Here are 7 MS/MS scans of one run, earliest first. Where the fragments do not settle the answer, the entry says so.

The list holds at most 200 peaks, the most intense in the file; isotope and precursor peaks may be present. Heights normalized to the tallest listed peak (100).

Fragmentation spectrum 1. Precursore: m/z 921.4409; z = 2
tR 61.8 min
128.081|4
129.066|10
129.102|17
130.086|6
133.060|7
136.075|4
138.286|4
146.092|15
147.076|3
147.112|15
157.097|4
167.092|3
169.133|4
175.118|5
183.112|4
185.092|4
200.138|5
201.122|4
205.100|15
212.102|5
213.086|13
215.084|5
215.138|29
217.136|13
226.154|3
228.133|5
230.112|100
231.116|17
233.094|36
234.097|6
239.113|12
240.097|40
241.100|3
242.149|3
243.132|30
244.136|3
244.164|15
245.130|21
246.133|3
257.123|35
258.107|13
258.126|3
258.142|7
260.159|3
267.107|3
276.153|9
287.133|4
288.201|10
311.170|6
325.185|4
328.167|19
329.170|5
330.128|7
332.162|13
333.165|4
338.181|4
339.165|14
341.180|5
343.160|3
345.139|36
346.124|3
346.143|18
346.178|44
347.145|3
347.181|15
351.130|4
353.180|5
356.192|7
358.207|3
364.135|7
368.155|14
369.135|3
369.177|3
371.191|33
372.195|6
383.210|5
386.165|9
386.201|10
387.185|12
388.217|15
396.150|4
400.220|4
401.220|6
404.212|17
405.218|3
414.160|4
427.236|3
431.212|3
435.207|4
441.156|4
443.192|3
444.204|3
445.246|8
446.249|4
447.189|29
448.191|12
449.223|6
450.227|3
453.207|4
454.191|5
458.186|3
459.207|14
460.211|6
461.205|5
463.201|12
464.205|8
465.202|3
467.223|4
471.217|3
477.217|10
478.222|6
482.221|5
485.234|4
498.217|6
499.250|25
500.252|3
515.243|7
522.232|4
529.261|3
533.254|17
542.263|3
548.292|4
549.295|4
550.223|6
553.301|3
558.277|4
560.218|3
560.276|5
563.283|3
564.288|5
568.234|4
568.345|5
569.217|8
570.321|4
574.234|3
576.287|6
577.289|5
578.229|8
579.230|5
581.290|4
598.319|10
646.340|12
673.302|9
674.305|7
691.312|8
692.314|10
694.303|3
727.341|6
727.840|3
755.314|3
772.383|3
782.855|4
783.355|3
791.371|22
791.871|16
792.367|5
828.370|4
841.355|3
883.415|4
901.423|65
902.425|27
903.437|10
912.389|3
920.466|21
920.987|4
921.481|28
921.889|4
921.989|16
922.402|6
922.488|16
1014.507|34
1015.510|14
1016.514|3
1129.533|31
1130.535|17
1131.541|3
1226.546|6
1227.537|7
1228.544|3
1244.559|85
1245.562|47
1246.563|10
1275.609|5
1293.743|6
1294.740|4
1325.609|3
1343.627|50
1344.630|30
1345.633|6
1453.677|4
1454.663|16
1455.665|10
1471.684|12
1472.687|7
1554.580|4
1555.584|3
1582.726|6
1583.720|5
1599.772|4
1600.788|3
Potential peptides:
- LEQQVDDLEGS[Dehydrated]LEQEK (low, 55%)
- LEQQVDDLE[Dehydrated]GSLEQEK (very low, 35%)
Peak labels under the best match: 129.10 y1-H2O+, 130.09 y1-NH3+, 147.11 y1+, 183.11 internal S[Dehydrated]L, 200.14 internal QV-CO, 215.14 a2+, 228.13 internal QV, 230.11 internal EQ-CO, 231.12 internal EQ-CO isotope, 240.10 internal EQ-H2O, 241.10 internal EQ-H2O isotope, 243.13 b2+, 244.14 b2+ isotope, 257.12 internal QQ, 258.11 internal EQ, 258.13 internal QQ isotope, 258.14 y2-H2O+, 276.15 y2+, 330.13 internal VDD, 343.16 internal QVD, 353.18 b3-H2O+, 356.19 internal QQV, 368.16 internal EQQ-H2O, 369.18 internal LEGS[Dehydrated], 371.19 b3+, 372.20 b3+ isotope, 386.17 internal EQQ, 386.20 y3-H2O+, 387.19 y3-NH3+, 404.21 y3+, 405.22 y3+ isotope, 458.19 internal QVDD, 471.22 internal QQVD, 482.22 b4-NH3+, 485.23 internal EQQV, 499.25 b4+, 500.25 b4+ isotope, 515.24 y4-H2O+, 533.25 y4+, 570.32 a5+, 581.29 b5-NH3+, 598.32 b5+, 646.34 y5+, 727.34 y13-H2O++, 727.84 y13-H2O++ isotope, 772.38 y7+, 791.37 y14-H2O++, 791.87 y14-H2O++ isotope, 792.37 y14-H2O++ 2nd isotope, 828.37 b7+, 883.42 y8-H2O+, 901.42 y8+, 902.43 y8+ isotope, 1014.51 y9+, 1015.51 y9+ isotope, 1016.51 y9+ 2nd isotope, 1129.53 y10+, 1130.54 y10+ isotope, 1131.54 y10+ 2nd isotope, 1226.55 y11-H2O+, 1227.54 y11-NH3+, 1228.54 y11-NH3+ isotope, 1244.56 y11+, 1245.56 y11+ isotope, 1246.56 y11+ 2nd isotope, 1325.61 y12-H2O+, 1343.63 y12+, 1344.63 y12+ isotope, 1345.63 y12+ 2nd isotope, 1453.68 y13-H2O+, 1454.66 y13-NH3+, 1455.67 y13-NH3+ isotope, 1471.68 y13+, 1472.69 y13+ isotope, 1582.73 y14-NH3+, 1583.72 y14-NH3+ isotope

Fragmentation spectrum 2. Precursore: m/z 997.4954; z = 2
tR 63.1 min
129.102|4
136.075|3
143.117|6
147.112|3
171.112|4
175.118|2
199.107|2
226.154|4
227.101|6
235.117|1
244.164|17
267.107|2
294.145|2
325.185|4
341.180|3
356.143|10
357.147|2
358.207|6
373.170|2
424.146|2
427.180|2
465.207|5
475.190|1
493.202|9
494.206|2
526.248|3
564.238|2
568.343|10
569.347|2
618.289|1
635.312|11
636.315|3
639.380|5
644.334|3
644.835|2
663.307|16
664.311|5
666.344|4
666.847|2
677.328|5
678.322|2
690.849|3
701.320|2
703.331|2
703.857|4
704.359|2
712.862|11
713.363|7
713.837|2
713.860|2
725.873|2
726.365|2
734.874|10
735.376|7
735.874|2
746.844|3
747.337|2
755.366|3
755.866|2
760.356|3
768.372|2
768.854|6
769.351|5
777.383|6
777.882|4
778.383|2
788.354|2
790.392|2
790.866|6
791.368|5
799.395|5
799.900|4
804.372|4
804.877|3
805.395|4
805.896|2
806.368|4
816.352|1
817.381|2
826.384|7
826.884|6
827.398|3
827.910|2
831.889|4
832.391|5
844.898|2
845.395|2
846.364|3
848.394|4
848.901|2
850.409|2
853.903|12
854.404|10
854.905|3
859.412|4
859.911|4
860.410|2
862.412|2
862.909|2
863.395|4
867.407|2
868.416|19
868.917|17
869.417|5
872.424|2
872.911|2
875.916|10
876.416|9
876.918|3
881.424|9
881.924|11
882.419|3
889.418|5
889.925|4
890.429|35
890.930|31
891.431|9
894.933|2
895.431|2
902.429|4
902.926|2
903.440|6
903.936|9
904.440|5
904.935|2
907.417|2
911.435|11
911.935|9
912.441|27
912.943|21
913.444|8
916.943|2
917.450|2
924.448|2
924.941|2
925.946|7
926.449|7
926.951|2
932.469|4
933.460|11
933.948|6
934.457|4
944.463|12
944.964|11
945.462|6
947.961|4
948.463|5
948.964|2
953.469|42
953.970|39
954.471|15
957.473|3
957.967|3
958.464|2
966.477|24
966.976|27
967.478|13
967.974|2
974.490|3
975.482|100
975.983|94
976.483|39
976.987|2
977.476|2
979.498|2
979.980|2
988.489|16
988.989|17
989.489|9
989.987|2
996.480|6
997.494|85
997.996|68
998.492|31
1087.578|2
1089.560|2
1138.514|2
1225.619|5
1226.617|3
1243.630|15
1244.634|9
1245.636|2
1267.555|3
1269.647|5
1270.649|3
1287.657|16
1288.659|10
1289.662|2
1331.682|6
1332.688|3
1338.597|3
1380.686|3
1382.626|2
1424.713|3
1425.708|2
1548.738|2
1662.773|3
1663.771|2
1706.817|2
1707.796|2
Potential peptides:
- VAPEEHPTLLTEAPLNPK + a calcium ion in place of two protons (+37.947 Da) (site open) (high, 90%)
Peak labels: 129.10 y1-H2O+, 143.12 a2+, 147.11 y1+, 171.11 b2+, 226.15 y2-H2O+, 244.16 y2+, 325.19 internal PLN, 341.18 y3-NH3+, 356.14 internal PEE, 357.15 internal PEE isotope, 358.21 y3+, 427.18 internal APEE, 465.21 internal EHPT, 493.20 internal PEEH, 494.21 internal PEEH isotope, 526.25 b5+, 568.34 y5+, 569.35 y5+ isotope, 635.31 a6+, 636.32 a6+ isotope, 639.38 y6+, 663.31 b6+, 664.31 b6+ isotope, 666.34 y12++, 666.85 y12++ isotope, 725.87 y13-H2O++, 726.37 y13-NH3++, 734.87 y13++, 735.38 y13++ isotope, 735.87 y13++ 2nd isotope, 760.36 b7+, 788.35 y7-H2O+, 790.39 y14-H2O++, 799.40 y14++, 799.90 y14++ isotope, 806.37 y7+, 867.41 b16-NH3++, 875.92 b16++, 876.42 b16++ isotope, 876.92 b16++ 2nd isotope, 903.44 y16-H2O++, 903.94 y16-NH3++, 904.44 y16-NH3++ isotope, 904.94 y16-NH3++ 2nd isotope, 907.42 y8+, 912.44 y16++, 912.94 y16++ isotope, 913.44 y16++ 2nd isotope, 924.45 b17++, 924.94 b17++ isotope, 947.96 y17++, 948.46 y17++ isotope, 948.96 y17++ 2nd isotope, 974.49 b9+, 988.49 precursor-H2O++, 988.99 precursor-H2O++ isotope, 989.49 precursor-H2O++ 2nd isotope, 989.99 precursor-H2O++ 3rd isotope, 997.49 precursor++, 998.00 precursor++ isotope, 998.49 precursor++ 2nd isotope, 1087.58 b10+, 1331.68 y12+, 1332.69 y12+ isotope

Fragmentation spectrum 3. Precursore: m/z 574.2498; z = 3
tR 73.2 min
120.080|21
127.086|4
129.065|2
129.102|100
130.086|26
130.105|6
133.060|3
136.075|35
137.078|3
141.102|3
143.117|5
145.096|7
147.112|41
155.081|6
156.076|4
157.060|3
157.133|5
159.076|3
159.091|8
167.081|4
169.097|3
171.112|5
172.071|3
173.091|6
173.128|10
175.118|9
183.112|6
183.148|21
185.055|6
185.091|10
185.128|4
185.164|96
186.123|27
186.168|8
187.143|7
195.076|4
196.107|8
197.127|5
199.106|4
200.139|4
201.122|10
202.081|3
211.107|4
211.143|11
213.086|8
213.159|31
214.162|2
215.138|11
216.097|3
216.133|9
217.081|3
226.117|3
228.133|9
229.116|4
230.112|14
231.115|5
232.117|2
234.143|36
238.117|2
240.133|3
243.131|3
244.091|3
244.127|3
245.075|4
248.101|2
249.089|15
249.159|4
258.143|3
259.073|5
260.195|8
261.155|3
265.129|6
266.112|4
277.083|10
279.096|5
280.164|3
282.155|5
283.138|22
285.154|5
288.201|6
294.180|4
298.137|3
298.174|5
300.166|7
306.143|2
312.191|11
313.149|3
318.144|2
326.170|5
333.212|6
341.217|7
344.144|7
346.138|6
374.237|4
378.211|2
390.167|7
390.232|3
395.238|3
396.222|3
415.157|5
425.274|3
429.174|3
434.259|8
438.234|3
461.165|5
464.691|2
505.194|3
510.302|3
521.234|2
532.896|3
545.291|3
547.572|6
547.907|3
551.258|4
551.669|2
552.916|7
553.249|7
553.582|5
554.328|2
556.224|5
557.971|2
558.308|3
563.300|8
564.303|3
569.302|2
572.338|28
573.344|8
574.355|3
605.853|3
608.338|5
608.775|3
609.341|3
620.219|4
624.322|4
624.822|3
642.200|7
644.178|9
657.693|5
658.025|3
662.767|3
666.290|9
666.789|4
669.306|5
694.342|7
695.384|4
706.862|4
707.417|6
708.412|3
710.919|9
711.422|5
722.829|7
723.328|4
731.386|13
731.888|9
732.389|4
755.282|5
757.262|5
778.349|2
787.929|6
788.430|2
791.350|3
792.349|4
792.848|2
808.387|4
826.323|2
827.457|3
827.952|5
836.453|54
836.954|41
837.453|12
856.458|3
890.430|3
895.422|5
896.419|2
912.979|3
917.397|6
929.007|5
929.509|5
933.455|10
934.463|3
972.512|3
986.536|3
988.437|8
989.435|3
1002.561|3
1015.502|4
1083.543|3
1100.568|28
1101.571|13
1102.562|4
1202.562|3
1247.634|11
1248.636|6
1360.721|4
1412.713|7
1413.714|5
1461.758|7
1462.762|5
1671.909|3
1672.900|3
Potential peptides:
- M[Oxidation]EIDDLASNMETVSK + a sodium ion in place of a proton (+21.982 Da) (site open) (high, 90%)
Peak labels: 129.10 y1-H2O+, 130.09 y1-NH3+, 130.11 y1-H2O+ isotope, 147.11 y1+, 213.09 b2-CH4SO+, 216.13 y2-H2O+, 234.14 y2+, 249.09 a2+, 259.07 b2-H2O+, 277.08 b2+, 282.16 y5++, 326.17 b3-CH4SO+, 333.21 y3+, 390.17 b3+, 434.26 y4+, 505.19 b4+, 545.29 y5-H2O+, 552.92 precursor-CH4SO+++, 553.25 precursor-CH4SO+++ isotope, 553.58 precursor-CH4SO+++ 2nd isotope, 563.30 y5+, 564.30 y5+ isotope, 608.78 y11++, 642.20 b5+, 666.29 y12++, 666.79 y12++ isotope, 694.34 y6+, 722.83 y13++, 723.33 y13++ isotope, 755.28 b6+, 778.35 y14-H2O++, 791.35 y7-NH3+, 808.39 y7+, 826.32 b7+, 895.42 y8+, 896.42 y8+ isotope

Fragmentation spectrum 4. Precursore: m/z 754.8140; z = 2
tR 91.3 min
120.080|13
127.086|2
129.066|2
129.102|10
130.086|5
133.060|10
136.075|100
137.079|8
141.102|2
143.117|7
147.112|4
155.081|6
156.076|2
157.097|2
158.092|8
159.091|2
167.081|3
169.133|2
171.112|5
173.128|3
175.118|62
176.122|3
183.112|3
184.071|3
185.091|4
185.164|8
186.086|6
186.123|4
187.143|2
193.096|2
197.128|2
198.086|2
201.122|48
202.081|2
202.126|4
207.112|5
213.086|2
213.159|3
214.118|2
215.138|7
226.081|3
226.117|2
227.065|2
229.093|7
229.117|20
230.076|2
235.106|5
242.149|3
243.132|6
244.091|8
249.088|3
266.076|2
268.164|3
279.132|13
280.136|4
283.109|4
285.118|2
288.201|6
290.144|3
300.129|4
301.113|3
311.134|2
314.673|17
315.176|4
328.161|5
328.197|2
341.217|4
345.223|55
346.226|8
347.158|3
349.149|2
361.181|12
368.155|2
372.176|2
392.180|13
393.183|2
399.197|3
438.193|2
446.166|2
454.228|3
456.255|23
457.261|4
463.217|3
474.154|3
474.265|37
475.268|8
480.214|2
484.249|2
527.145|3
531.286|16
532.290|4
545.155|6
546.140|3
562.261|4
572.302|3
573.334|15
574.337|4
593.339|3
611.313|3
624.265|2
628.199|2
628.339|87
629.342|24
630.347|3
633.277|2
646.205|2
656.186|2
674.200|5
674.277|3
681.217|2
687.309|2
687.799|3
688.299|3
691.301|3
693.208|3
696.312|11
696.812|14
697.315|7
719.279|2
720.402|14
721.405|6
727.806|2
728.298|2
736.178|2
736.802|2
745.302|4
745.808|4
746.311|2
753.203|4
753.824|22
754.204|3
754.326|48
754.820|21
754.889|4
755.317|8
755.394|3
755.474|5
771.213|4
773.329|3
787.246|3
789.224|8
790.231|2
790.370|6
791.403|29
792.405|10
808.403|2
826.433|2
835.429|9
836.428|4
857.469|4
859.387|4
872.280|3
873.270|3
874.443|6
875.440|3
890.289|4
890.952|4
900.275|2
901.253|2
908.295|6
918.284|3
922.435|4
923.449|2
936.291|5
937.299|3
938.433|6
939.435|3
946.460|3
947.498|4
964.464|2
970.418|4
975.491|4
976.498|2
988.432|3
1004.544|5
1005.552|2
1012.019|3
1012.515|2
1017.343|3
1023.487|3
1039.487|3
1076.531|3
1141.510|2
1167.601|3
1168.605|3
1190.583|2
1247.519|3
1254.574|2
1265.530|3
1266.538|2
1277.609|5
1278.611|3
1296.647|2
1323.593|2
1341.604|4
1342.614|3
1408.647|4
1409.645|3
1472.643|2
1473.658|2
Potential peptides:
- DQGGYEDFVEGLR and an aluminium ion in place of three protons (+23.958 Da), position not fixed by the fragments (high, 90%)
Peak labels: 120.08 imm(F), 136.08 imm(Y), 137.08 imm(Y) isotope, 143.12 internal GL-CO, 158.09 y1-NH3+, 171.11 internal GL, 175.12 y1+, 176.12 y1+ isotope, 186.09 internal QG, 201.12 internal VE-CO, 202.13 internal VE-CO isotope, 226.08 b2-H2O+, 227.07 b2-NH3+, 229.12 internal VE, 244.09 b2+, 288.20 y2+, 301.11 b3+, 328.20 y3-NH3+, 345.22 y3+, 346.23 y3+ isotope, 456.26 y4-H2O+, 457.26 y4-H2O+ isotope, 474.27 y4+, 475.27 y4+ isotope, 573.33 y5+, 574.34 y5+ isotope, 624.27 y11-H2O++, 646.21 a6+, 656.19 b6-H2O+, 674.20 b6+, 688.30 y12-H2O++, 720.40 y6+, 721.41 y6+ isotope, 771.21 b7-H2O+, 789.22 b7+, 790.23 b7+ isotope, 835.43 y7+, 836.43 y7+ isotope, 908.30 a8+, 918.28 b8-H2O+, 936.29 b8+, 937.30 b8+ isotope, 970.42 y8-H2O+, 988.43 y8+, 1017.34 b9-H2O+, 1247.52 y11-H2O+, 1265.53 y11+, 1266.54 y11+ isotope

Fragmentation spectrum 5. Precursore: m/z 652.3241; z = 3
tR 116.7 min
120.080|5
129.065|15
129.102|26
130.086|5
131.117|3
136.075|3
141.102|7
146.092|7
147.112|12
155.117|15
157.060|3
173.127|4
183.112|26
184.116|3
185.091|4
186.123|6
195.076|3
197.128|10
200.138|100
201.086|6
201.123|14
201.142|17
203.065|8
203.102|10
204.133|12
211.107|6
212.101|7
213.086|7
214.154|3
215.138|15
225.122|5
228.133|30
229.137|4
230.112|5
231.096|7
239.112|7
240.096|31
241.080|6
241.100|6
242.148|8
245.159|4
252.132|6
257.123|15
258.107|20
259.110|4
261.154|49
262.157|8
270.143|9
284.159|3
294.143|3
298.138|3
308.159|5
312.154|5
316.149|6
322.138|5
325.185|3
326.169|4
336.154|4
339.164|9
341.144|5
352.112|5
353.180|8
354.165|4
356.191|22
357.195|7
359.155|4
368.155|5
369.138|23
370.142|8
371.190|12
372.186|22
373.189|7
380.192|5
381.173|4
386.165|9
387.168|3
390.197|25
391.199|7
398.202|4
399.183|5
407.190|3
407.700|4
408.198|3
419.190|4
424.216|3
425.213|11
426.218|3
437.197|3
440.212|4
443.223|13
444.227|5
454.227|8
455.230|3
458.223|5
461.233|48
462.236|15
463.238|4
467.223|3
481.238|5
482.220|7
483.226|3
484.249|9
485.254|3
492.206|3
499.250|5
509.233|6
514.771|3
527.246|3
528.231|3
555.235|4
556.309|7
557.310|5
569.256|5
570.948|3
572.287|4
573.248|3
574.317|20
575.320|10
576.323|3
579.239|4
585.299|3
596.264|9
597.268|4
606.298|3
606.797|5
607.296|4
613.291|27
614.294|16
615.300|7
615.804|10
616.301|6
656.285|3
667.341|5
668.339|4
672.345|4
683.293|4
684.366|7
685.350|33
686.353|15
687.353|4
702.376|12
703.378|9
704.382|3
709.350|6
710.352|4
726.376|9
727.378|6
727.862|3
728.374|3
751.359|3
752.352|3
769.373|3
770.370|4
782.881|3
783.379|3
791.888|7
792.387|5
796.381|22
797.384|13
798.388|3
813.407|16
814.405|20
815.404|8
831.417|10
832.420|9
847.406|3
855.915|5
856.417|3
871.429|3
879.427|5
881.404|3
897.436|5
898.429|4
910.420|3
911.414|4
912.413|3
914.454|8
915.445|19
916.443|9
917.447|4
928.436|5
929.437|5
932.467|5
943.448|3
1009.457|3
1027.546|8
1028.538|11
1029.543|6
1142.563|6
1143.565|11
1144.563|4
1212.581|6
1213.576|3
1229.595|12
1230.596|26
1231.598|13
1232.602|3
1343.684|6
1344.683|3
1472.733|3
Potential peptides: no peptide assigned

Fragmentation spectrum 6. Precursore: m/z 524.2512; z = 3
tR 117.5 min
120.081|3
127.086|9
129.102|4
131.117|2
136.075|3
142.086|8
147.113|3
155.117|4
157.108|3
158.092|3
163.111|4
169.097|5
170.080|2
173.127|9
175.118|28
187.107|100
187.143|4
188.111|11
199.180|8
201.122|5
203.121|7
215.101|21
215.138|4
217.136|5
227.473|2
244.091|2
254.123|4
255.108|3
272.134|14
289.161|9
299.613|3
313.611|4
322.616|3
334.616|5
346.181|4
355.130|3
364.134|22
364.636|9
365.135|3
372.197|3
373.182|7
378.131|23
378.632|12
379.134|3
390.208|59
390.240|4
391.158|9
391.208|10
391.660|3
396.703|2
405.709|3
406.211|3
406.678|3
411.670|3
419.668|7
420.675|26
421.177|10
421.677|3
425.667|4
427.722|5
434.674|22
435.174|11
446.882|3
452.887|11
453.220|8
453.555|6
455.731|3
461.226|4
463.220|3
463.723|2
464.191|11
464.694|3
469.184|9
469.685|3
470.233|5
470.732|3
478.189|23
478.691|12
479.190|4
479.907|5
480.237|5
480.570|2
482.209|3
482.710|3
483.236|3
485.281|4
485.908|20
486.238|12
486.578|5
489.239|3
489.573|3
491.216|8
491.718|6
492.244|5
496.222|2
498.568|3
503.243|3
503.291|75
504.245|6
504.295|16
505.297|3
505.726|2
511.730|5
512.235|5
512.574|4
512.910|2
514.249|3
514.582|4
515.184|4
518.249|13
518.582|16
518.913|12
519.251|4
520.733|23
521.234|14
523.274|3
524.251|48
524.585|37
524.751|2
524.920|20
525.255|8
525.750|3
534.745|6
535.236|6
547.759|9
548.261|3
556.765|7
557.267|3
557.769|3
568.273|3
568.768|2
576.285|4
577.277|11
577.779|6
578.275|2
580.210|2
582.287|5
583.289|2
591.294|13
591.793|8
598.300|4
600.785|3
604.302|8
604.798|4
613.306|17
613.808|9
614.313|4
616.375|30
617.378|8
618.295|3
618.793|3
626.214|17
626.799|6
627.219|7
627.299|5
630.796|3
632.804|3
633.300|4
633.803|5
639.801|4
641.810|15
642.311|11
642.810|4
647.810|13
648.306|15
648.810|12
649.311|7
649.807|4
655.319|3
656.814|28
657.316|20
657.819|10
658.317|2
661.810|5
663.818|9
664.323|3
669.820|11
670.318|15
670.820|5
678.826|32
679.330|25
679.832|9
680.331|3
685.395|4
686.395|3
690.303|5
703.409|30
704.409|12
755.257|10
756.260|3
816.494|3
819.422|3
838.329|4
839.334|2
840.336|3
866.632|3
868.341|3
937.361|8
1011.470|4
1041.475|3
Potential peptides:
- DVMLEELSLLTNR with a calcium ion in place of two protons (+37.947 Da) (unlocalised) (high, 90%)
Peak labels: 157.11 y1-H2O+, 158.09 y1-NH3+, 173.13 internal LS-CO, 175.12 y1+, 187.11 a2+, 187.14 internal LT-CO, 188.11 a2+ isotope, 201.12 internal LS, 215.10 b2+, 215.14 internal LT, 272.13 y2-NH3+, 289.16 y2+, 372.20 y3-H2O+, 373.18 y3-NH3+, 390.21 y3+, 391.21 y3+ isotope, 452.89 y11+++, 453.22 y11+++ isotope, 453.56 y11+++ 2nd isotope, 485.28 y4-H2O+, 485.91 y12+++, 486.24 y12+++ isotope, 503.29 y4+, 504.30 y4+ isotope, 505.30 y4+ 2nd isotope, 518.25 precursor-H2O+++, 518.58 precursor-H2O+++ isotope, 518.91 precursor-H2O+++ 2nd isotope, 519.25 precursor-H2O+++ 3rd isotope, 524.25 precursor+++, 524.59 precursor+++ isotope, 524.92 precursor+++ 2nd isotope, 525.26 precursor+++ 3rd isotope, 547.76 y9-H2O++, 548.26 y9-H2O++ isotope, 556.77 y9++, 557.27 y9++ isotope, 557.77 y9++ 2nd isotope, 604.30 y10-H2O++, 604.80 y10-H2O++ isotope, 613.31 y10++, 613.81 y10++ isotope, 614.31 y10++ 2nd isotope, 616.38 y5+, 617.38 y5+ isotope, 626.21 b5+, 627.22 b5+ isotope, 669.82 y11-H2O++, 670.32 y11-NH3++, 670.82 y11-NH3++ isotope, 678.83 y11++, 679.33 y11++ isotope, 679.83 y11++ 2nd isotope, 680.33 y11++ 3rd isotope, 685.40 y6-H2O+, 686.40 y6-H2O+ isotope, 703.41 y6+, 704.41 y6+ isotope, 755.26 b6+, 756.26 b6+ isotope, 816.49 y7+, 868.34 b7+, 937.36 b8-H2O+

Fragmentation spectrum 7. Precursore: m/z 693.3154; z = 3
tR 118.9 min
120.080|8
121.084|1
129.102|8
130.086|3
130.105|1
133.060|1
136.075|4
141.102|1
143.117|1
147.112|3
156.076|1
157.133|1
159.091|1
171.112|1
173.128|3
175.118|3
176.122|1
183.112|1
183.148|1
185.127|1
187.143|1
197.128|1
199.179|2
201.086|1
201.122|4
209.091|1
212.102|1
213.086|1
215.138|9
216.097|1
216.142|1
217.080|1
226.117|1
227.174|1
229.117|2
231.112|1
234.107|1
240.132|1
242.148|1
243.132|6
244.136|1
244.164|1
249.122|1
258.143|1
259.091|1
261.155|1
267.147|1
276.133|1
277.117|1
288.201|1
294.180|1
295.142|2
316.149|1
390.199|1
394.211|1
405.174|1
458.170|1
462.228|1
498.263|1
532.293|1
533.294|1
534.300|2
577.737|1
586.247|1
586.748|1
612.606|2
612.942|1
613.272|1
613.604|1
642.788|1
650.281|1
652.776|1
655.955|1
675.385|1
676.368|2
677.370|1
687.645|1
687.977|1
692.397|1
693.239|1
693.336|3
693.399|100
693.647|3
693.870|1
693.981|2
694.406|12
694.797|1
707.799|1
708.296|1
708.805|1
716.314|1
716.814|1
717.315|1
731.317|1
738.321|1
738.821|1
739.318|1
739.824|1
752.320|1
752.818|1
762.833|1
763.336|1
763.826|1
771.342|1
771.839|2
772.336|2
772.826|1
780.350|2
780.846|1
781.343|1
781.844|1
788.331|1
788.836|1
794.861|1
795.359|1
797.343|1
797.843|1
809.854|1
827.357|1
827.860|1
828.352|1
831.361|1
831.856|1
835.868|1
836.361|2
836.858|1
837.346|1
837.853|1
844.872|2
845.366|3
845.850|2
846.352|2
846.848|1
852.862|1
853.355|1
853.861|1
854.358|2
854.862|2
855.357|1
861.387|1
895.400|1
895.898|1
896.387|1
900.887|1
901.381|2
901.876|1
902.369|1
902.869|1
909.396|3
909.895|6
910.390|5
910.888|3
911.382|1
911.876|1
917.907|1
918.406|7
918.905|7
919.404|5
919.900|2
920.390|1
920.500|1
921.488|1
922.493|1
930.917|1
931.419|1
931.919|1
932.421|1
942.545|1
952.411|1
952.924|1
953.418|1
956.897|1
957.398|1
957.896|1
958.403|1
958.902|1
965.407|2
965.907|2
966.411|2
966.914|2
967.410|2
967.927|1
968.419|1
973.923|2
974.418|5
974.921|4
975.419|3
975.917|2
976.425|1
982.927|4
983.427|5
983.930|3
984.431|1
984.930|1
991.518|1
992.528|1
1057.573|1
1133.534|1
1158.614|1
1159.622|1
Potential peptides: no reliable match

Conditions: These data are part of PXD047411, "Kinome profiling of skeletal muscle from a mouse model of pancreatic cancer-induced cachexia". This one is from Mus musculus. Quadriceps lysate (1 mg protein) enriched on multiplexed kinase inhibitor beads, then reduced, alkylated and digested with trypsin; C18 cleanup; nanoLC C18 120-min gradient; Orbitrap data-dependent acquisition with HCD. Recorded for this sample: strain: C57BL/6J; material: quadriceps muscle; extract: multiplexed kinase inhibitor bead enrichment. Protease for the digest: trypsin. Instrument: Q Exactive HF (fragmentation by HCD).